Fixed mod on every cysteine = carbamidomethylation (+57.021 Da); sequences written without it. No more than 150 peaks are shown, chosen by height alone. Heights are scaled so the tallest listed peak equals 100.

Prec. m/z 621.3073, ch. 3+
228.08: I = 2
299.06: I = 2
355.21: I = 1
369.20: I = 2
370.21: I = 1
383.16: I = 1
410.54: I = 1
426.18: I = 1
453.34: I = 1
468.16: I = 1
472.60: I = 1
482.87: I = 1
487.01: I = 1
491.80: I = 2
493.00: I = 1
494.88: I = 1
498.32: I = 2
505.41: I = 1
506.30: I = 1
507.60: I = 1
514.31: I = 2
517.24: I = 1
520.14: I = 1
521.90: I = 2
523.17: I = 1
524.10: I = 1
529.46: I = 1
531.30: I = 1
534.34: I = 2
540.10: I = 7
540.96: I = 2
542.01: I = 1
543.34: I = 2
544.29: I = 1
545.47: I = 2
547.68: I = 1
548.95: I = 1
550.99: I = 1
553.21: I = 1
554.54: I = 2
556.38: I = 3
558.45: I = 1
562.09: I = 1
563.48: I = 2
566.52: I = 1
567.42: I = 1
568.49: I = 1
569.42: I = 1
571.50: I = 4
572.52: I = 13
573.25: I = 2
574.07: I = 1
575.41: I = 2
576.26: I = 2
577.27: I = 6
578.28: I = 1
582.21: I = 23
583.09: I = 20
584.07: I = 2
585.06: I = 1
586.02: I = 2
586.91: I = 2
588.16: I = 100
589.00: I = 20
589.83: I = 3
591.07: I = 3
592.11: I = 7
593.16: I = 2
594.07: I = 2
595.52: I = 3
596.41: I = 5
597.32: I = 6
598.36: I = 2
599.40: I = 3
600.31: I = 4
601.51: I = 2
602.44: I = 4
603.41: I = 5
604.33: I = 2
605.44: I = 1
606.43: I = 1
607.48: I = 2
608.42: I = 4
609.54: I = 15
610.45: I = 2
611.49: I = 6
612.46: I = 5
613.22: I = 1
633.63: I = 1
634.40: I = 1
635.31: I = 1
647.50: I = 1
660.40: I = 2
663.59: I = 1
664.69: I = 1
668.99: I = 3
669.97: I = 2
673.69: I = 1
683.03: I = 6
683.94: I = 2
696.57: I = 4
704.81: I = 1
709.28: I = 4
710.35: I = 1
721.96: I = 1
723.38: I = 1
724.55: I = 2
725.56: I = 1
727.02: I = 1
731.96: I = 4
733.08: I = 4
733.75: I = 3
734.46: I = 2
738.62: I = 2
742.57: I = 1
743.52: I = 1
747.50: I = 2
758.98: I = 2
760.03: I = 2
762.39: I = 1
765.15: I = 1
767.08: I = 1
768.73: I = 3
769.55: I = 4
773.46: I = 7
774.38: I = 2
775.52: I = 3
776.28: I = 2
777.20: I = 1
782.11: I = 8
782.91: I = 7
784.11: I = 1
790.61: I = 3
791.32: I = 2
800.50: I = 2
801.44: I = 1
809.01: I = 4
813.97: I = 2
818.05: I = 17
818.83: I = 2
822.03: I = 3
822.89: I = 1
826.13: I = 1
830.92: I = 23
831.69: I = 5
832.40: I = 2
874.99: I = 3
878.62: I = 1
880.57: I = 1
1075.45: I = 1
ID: LNATAS(ph)LEQDKIEPPR 95%
PTMs: phosphorylation on S6
Precursor error: +1.0 ppm
Backbone bonds with an ion: 7 of 15
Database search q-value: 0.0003
Taxon: Mus musculus
Measured neutral mass: 1860.900 Da
Order not fixed by the main ion series: A3-T4, A5-L7, Q9-K11, I12-E13, P14-R16
Peak labels: 369.20 = y3, 491.80 = y8^2, 556.38 = y9^2, 577.27 = b11-H3PO4^2, 588.16 = p-H3PO4^3, 611.49 = y5, 731.96 = y12^2, 818.05 = y14^2, 874.99 = y15^2

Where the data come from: The sample was prepared from Mus musculus. Conditions of this sample: material: hippocampus; time: 9 months of age; extract: TiO2-enriched phosphopeptides. The protease used was trypsin. Mass spectrometer LTQ Orbitrap Elite, fragmentation CID. Fragments were measured at unit resolution, so match them within 0.5 m/z.